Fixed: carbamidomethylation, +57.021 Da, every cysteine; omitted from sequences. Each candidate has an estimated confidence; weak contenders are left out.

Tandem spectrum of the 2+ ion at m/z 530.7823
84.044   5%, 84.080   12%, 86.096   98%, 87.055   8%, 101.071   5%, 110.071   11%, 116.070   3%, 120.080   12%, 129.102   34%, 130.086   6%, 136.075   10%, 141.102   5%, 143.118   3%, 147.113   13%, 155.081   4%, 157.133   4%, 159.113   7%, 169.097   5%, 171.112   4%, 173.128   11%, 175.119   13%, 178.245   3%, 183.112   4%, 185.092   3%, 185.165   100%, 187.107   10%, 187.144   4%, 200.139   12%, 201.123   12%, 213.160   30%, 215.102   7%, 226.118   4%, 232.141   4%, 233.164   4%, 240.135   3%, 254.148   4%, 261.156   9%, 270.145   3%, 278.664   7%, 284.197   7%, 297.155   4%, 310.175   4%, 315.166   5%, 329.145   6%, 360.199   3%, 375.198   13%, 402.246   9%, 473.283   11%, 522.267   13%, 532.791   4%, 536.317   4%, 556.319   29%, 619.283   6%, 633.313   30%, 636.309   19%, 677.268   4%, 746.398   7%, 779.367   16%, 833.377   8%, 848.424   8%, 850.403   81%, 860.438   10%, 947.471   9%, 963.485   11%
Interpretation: LSNICAGIGR (high, 99%)
Modified residues: only the fixed ones; Calculated mass: 1059.5495 Da; Precursor error: +0.5 ppm; Share of listed intensity explained: 30%; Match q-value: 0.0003; Precursor neutral mass: 1059.550 Da; Order not fixed by the main ion series: G7-I8
Peak annotations:
84.044   5% [unassigned], 84.080   12% [unassigned], 86.096   98% [imm. L/I], 87.055   8% [imm. N], 101.071   5% [unassigned], 110.071   11% [unassigned], 116.070   3% [unassigned], 120.080   12% [unassigned], 129.102   34% [unassigned], 130.086   6% [unassigned], 136.075   10% [unassigned], 141.102   5% [unassigned], 143.118   3% [unassigned], 147.113   13% [unassigned], 155.081   4% [unassigned], 157.133   4% [unassigned], 159.113   7% [unassigned], 169.097   5% [unassigned], 171.112   4% [unassigned], 173.128   11% [a2], 175.119   13% [y1], 178.245   3% [unassigned], 183.112   4% [b2-H2O], 185.092   3% [unassigned], 185.165   100% [unassigned], 187.107   10% [unassigned], 187.144   4% [unassigned], 200.139   12% [unassigned], 201.123   12% [b2], 213.160   30% [unassigned], 215.102   7% [unassigned], 226.118   4% [unassigned], 232.141   4% [y2], 233.164   4% [unassigned], 240.135   3% [unassigned], 254.148   4% [unassigned], 261.156   9% [unassigned], 270.145   3% [unassigned], 278.664   7% [unassigned], 284.197   7% [unassigned], 297.155   4% [b3-H2O], 310.175   4% [unassigned], 315.166   5% [b3], 329.145   6% [unassigned], 360.199   3% [unassigned], 375.198   13% [unassigned], 402.246   9% [y4], 473.283   11% [y5], 522.267   13% [precursor-NH3++], 532.791   4% [unassigned], 536.317   4% [unassigned], 556.319   29% [unassigned], 619.283   6% [unassigned], 633.313   30% [y6], 636.309   19% [unassigned], 677.268   4% [unassigned], 746.398   7% [y7], 779.367   16% [unassigned], 833.377   8% [unassigned], 848.424   8% [unassigned], 850.403   81% [unassigned], 860.438   10% [y8], 947.471   9% [y9], 963.485   11% [unassigned]

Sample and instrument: Material from Prevotella intermedia ATCC 25611 = DSM 20706 was analysed. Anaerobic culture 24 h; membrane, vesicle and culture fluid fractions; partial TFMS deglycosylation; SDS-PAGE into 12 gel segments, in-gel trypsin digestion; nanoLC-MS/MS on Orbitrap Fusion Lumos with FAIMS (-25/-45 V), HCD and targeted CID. Sample conditions: strain: ATCC 25611; medium: brain-heart infusion and tryptic soy broth with hemin, vitamin K and cysteine; time: 24 h growth. Enzymatic digestion was performed using trypsin. Acquisition instrument: Orbitrap Fusion Lumos.